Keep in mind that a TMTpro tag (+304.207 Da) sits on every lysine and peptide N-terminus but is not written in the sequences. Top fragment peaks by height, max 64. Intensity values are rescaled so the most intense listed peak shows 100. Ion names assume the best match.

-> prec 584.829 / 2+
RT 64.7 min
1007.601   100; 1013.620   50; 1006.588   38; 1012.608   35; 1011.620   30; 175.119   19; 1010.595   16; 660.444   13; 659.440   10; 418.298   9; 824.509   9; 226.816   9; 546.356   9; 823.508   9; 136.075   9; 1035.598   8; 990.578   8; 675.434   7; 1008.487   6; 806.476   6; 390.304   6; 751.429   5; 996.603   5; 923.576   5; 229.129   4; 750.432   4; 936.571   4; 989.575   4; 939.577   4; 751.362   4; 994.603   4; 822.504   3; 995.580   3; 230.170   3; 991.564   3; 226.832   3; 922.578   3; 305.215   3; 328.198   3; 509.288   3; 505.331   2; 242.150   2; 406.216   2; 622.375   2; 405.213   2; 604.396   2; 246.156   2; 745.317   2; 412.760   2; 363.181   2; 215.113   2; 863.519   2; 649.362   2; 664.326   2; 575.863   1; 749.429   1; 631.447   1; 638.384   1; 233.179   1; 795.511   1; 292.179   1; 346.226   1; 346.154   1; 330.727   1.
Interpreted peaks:
175.119  y(1) +R
363.181  y(3) +MG
664.326  y(6) +VAM
751.362  y(7) +S
418.298  b(1) +L
505.331  b(2) +S
604.396  b(3) +V
675.434  b(4) +A
806.476  b(5) +M
215.113  y(2)-NH3
346.154  y(3)-NH3
390.304  a(1)
305.215  cleaved tag
Possible identities:
1) LSVAMMGR [0.90]
Modified residues: only the fixed ones; Elemental formula: C43[13C]7H90N12[15N]2O13S2; Monoisotopic mass: 1167.6429 Da; Explained intensity: 12%; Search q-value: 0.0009; Measured neutral mass: 1167.643 Da; Order not fixed by the main ion series: M6-G7

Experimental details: The protein sample was treated with trypsin for digestion. Analysis was carried out on Orbitrap Fusion Lumos.